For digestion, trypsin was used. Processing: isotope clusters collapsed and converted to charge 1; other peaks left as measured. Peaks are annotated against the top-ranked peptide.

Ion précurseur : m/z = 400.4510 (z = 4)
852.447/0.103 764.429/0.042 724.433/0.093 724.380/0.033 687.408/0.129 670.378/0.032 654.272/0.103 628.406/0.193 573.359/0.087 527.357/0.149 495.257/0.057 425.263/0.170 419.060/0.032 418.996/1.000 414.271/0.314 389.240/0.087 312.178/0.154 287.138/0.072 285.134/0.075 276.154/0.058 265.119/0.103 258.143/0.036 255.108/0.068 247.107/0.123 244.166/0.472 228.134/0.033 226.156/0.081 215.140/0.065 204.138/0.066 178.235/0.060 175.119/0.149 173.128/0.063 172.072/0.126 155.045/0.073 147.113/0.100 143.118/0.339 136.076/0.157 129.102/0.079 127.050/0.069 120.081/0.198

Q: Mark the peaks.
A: {"a2": 143.118, "imm. F": 120.081, "y3": 425.263, "imm. Y": 136.076, "y2": 312.178, "y1": 175.119, "y7": 852.447, "y8++": 495.257, "y6": 724.380}

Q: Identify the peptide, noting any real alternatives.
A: GLEYFHQNGQIHR
Chance of being right: 0.99

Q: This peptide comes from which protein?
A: non-specific serine/threonine protein kinase (LOC118272058, A0A2H1VPW2, Spodoptera frugiperda), residues 131 to 143; it is shared, with other genes numbering 1.